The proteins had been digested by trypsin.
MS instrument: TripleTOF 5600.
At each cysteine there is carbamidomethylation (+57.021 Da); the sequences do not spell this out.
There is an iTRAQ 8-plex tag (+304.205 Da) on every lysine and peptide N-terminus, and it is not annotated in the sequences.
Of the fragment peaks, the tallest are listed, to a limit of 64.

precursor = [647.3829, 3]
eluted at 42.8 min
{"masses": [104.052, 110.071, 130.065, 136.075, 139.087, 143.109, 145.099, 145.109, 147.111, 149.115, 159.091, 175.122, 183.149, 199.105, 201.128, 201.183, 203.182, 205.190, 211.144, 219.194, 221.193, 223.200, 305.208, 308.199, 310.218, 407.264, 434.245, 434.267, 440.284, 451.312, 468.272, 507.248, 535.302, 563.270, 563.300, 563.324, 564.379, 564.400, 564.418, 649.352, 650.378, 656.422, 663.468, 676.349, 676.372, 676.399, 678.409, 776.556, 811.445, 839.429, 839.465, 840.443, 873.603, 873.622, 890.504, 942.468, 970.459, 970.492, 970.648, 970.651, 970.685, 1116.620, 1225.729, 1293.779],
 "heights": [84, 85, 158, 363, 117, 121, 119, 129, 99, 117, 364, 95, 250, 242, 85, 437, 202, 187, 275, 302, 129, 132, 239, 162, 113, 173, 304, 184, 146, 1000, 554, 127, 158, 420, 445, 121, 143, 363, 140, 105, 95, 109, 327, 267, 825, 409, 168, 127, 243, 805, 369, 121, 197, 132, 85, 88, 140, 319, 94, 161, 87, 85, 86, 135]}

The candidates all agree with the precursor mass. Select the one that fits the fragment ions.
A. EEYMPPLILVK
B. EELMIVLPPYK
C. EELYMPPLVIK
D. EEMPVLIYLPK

It's C: EELYMPPLVIK.

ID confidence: very strong, 99%
Fragment matches: 451.312 -> y1, 564.400 -> y2, 663.468 -> y3, 776.556 -> y4, 873.603 -> y5, 970.651 -> y6, 563.300 -> b2, 676.372 -> b3, 839.429 -> b4, 970.492 -> b5, 535.302 -> a2, 811.445 -> a4, 407.264 -> int(PPLV), 104.052 -> M immonium, 136.075 -> Y immonium